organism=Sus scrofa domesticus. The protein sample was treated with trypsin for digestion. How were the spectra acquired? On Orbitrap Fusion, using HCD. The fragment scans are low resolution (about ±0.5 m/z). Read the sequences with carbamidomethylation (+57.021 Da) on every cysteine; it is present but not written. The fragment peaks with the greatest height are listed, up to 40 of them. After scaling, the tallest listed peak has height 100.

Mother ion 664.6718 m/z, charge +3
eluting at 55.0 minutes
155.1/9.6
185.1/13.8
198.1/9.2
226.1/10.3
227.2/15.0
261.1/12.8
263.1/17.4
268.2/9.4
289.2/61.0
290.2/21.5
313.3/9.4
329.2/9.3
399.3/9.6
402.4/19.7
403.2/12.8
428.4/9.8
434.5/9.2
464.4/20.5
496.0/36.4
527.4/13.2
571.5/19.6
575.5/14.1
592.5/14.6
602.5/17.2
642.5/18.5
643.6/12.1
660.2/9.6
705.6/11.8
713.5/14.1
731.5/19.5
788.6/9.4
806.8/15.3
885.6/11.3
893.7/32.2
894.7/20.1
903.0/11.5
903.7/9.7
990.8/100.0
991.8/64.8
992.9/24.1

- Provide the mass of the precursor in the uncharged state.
  Mass (neutral) 1990.994 Da, computed as (m/z − 1.00728) × 3.

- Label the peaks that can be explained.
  [(464.4, "y4+"), (592.5, "y5+"), (705.6, "y6+"), (806.8, "y7+"), (893.7, "y8+"), (990.8, "y9+"), (496.0, "y9++"), (731.5, "b7+"), (575.5, "y5-NH3+"), (227.2, "b2-H2O+"), (571.5, "b5-H2O+"), (642.5, "b6-H2O+"), (713.5, "b7-H2O+"), (894.7, "y8+ isotope"), (991.8, "y9+ isotope")]

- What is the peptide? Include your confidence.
  EDSQEAAATVPSTIQFGLK, probability 99%

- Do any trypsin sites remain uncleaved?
  None present.

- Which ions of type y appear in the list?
  y4, y5, y6, y7, y8 and y9.